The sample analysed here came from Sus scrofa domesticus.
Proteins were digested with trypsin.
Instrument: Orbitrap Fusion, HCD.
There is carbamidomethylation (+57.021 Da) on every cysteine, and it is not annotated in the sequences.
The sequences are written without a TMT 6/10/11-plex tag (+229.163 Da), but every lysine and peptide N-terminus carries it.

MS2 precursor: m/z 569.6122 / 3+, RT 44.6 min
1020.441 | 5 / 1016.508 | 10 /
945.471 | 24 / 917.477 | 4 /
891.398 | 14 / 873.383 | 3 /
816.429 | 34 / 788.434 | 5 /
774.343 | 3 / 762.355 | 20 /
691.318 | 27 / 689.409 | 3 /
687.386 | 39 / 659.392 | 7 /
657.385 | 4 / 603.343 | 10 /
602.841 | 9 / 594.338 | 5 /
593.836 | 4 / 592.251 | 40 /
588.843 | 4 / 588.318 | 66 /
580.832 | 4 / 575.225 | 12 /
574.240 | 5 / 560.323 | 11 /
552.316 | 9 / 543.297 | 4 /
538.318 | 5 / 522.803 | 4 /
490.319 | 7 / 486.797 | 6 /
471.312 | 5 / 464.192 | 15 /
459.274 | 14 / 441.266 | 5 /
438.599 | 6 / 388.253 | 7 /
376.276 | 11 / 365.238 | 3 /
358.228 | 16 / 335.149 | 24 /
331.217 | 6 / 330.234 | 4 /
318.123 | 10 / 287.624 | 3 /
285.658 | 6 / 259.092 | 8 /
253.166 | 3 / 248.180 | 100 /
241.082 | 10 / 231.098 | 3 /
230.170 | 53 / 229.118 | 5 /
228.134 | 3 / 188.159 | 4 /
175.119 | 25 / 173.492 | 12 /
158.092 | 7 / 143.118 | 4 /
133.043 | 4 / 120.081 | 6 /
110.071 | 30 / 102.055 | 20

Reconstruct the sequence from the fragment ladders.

Precursor m/z = 569.6122, charge = 3+, neutral mass = 1705.815 Da.

y series, read from the C-terminus, beginning at water plus a proton (19.018):
y1 175.119: +156.101 = R
y2 335.149: +160.030 = C(+57.02)
y3 464.192: +129.043 = E
y4 592.251: +128.059 = Q
y5 691.318: +99.067 = V
y6 762.355: +71.037 = A
y7 891.398: +129.043 = E
y8 1020.441: +129.043 = E
Going from the last y ion to the whole peptide (MH+): 686.38 = an unresolved gap

Series: b; read from: N-terminus; start: a proton (1.007):
b1 358.228: +357.221 = Q with the terminal +229.16
b2 459.274: +101.046 = T
b3 588.318: +129.044 = E
b4 687.386: +99.068 = V
b5 816.429: +129.043 = E
b6 945.471: +129.042 = E
b7 1016.508: +71.037 = A

For the matched peptide, QTEVEEAVQECR, the calculated mass is 1705.814 Da.

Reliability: 99%
Interpreted peaks:
mz,ion
102.055,imm. E
133.043,imm. C(cam)
158.092,y1-NH3+
175.119,y1+
228.134,int. VQ
229.118,int. EV
230.170,cleaved tag
231.098,int. TE
241.082,int. EE-H2O
259.092,int. EE
287.624,y4-H2O++
318.123,y2-NH3+
330.234,a1+
335.149,y2+
358.228,b1+
441.266,b2-H2O+
459.274,b2+
464.192,y3+
560.323,a3+
574.240,y4-H2O+
575.225,y4-NH3+
588.318,b3+
592.251,y4+
659.392,a4+
687.386,b4+
691.318,y5+
762.355,y6+
788.434,a5+
816.429,b5+
873.383,y7-H2O+
891.398,y7+
917.477,a6+
945.471,b6+
1016.508,b7+
1020.441,y8+